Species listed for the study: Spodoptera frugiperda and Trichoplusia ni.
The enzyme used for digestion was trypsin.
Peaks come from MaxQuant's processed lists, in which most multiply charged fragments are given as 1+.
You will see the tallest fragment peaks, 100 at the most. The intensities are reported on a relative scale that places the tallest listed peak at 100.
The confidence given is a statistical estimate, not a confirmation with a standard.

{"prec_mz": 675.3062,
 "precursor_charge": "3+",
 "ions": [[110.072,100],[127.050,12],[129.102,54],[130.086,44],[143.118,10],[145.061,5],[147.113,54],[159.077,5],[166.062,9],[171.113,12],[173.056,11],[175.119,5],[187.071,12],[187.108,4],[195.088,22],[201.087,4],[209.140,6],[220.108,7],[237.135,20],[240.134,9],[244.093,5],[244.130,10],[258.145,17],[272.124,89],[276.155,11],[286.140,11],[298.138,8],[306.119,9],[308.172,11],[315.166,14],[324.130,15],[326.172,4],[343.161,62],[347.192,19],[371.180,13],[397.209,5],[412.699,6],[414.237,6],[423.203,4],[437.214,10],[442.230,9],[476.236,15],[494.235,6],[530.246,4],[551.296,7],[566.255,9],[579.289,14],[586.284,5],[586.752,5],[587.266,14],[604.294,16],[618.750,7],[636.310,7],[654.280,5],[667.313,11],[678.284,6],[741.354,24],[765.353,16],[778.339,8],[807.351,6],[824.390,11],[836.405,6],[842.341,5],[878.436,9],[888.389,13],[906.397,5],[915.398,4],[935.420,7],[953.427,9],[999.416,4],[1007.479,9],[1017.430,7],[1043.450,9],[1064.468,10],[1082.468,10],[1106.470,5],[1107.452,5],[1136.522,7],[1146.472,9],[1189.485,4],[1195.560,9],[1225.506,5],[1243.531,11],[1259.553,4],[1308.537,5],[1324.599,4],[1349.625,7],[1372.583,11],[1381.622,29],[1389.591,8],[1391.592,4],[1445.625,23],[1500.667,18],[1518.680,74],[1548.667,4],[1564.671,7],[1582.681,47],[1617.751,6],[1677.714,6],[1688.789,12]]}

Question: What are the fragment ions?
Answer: y1 at 147.113; y2 at 276.155; y3 at 347.192; y4 at 476.236; y5 at 604.294; y6 at 741.354; y6++ at 371.180; y7 at 888.389; y8 at 1017.430; y9 at 1146.472; y10 at 1259.553; y12 at 1445.625; y13 at 1582.681; b2 at 173.056; b3 at 272.124; b4 at 343.161; b5 at 442.230; b6 at 579.289; b7 at 636.310; b8 at 765.353; b9 at 878.436; b10 at 1007.479; b11 at 1136.522; b14 at 1548.667; b15 at 1677.714; y1-H2O at 129.102; y1-NH3 at 130.086; y2-H2O at 258.145; y5-H2O at 586.284; y5-NH3 at 587.266; y7-CH4SO at 824.390; y8-CH4SO at 953.427; y8-H2O at 999.416; y9-CH4SO at 1082.468; y10-CH4SO at 1195.560; y11-CH4SO at 1324.599; y12-CH4SO at 1381.622; y13-CH4SO at 1518.680; y13-H2O at 1564.671; y14-CH4SO at 1617.751; y15-CH4SO at 1688.789; a2 at 145.061; a3 at 244.130; a4 at 315.166; a5 at 414.237; a6 at 551.296; int. VA-CO at 143.118; int. GE-CO at 159.077; int. VA at 171.113; int. GE at 187.071; int. HG at 195.088; int. EA at 201.087; int. VH-CO at 209.140; int. VH at 237.135; int. DVA at 286.140; int. HGE-H2O at 306.119; int. AVH at 308.172; int. HGE at 324.130; int. HGEI at 437.214; imm(H) at 110.072

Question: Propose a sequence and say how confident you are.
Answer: GDVAVHGEIEEM[+15.9949]HQEAEK
How sure: 99%

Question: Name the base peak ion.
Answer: At m/z 110.072 the ion is imm(H), which denotes the immonium ion of histidine.

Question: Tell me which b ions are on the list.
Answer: b2, b3, b4, b5, b6, b7, b8, b9, b10, b11, b14 and b15.

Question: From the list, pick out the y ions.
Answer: y1, y2, y3, y4, y5, y6, y7, y8, y9, y10, y12 and y13.

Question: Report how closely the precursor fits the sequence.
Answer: Error +0.7 ppm vs. calculated m/z 675.3057.